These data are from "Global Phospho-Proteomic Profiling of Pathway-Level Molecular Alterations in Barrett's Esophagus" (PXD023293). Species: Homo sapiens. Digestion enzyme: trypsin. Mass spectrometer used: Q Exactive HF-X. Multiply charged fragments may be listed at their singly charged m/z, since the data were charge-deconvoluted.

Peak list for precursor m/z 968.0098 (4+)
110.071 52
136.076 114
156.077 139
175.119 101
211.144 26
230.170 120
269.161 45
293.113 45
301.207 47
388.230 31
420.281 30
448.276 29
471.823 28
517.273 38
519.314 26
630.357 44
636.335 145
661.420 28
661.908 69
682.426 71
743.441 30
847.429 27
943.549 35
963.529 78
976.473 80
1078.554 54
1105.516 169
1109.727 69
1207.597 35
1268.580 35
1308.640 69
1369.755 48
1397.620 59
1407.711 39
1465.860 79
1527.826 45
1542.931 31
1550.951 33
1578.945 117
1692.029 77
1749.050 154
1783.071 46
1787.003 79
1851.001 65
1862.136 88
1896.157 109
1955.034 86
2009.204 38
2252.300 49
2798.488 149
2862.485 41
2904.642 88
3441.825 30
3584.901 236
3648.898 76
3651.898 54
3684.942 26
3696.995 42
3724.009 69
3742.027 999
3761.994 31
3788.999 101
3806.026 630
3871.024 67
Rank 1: [TMT6plex]-AFAM[Oxidation]IIDK[TMT6plex]LEEDINSSM[Oxidation]TNSTAASRPPVTLR (very likely, 90%)
PTMs: a TMT 6/10/11-plex tag on the N-terminus, oxidation on M4, a TMT 6/10/11-plex tag on K8 and oxidation on M17
Calculated mass: 3868.0116 Da
Mass error: -0.4 ppm
Share of listed intensity explained: 17%
Bonds covered: 8 of 30
Residues the ladder does not order: M4-D7, K8-D12, I13-T18, N19-R25, P26-L30
Assigned peaks:
110.071 52 ?
136.076 114 ?
156.077 139 ?
175.119 101 y1
211.144 26 ?
230.170 120 intact tag
269.161 45 ?
293.113 45 ?
301.207 47 b1
388.230 31 ?
420.281 30 a2
448.276 29 b2
471.823 28 ?
517.273 38 ?
519.314 26 b3
630.357 44 ?
636.335 145 ?
661.420 28 ?
661.908 69 ?
682.426 71 y6
743.441 30 ?
847.429 27 ?
943.549 35 b7-CH4SO
963.529 78 ?
976.473 80 ?
1078.554 54 ?
1105.516 169 ?
1109.727 69 ?
1207.597 35 ?
1268.580 35 ?
1308.640 69 ?
1369.755 48 y13
1397.620 59 ?
1407.711 39 ?
1465.860 79 ?
1527.826 45 ?
1542.931 31 b10-CH4SO
1550.951 33 ?
1578.945 117 ?
1692.029 77 ?
1749.050 154 ?
1783.071 46 ?
1787.003 79 b12-CH4SO
1851.001 65 b12
1862.136 88 ?
1896.157 109 ?
1955.034 86 y19-CH4SO
2009.204 38 ?
2252.300 49 ?
2798.488 149 y24-CH4SO
2862.485 41 y24
2904.642 88 ?
3441.825 30 ?
3584.901 236 ?
3648.898 76 ?
3651.898 54 ?
3684.942 26 ?
3696.995 42 ?
3724.009 69 ?
3742.027 999 ?
3761.994 31 ?
3788.999 101 ?
3806.026 630 ?
3871.024 67 ?